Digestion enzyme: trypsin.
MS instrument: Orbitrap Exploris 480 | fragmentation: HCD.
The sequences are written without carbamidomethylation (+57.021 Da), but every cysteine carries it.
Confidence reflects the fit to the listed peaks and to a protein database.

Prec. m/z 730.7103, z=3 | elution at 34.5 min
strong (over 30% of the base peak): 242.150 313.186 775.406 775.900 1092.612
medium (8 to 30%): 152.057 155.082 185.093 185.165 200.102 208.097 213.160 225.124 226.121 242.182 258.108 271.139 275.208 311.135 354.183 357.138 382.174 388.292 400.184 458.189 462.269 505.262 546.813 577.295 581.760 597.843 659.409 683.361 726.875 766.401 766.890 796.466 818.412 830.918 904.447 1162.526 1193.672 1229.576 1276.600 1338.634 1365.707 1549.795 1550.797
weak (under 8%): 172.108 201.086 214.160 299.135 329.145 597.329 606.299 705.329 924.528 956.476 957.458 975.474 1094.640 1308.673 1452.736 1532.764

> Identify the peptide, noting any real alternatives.
1. LQAAGAEPSGN[Deamidated]TPAQHAAEIKK (98%)

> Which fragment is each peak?
275.208 (y2), 388.292 (y3), 659.409 (y6), 796.466 (y7), 924.528 (y8), 1092.612 (y10), 546.813 (y10 2+), 1193.672 (y11), 597.329 (y11 2+), 1308.673 (y12), 1365.707 (y13), 683.361 (y13 2+), 1452.736 (y14), 726.875 (y14 2+), 1549.795 (y15), 775.406 (y15 2+), 242.150 (b2), 313.186 (b3), 1532.764 (y15-NH3), 766.401 (y15-H2O 2+), 766.890 (y15-NH3 2+), 830.918 (y16-H2O 2+), 225.124 (b2-NH3), 172.108 (internal QA-CO), 185.093 (internal PS), 200.102 (internal QA), 201.086 (internal AE), 258.108 (internal GAE), 271.139 (internal QAA), 329.145 (internal AGAE), 357.138 (internal PSGN[Deamidated]), 458.189 (internal PSGN[Deamidated]T), 1550.797 (y15 M+1)

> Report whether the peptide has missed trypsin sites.
1, after K21.

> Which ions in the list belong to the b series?
b2 and b3.

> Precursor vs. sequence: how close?
Referenced to the computed m/z of 730.7098, the error is +0.6 ppm.

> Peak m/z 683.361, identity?
The annotation at m/z 683.361 is y13 2+, which stands for the last 13 residues (GNTPAQHAAEIKK), charge 2+.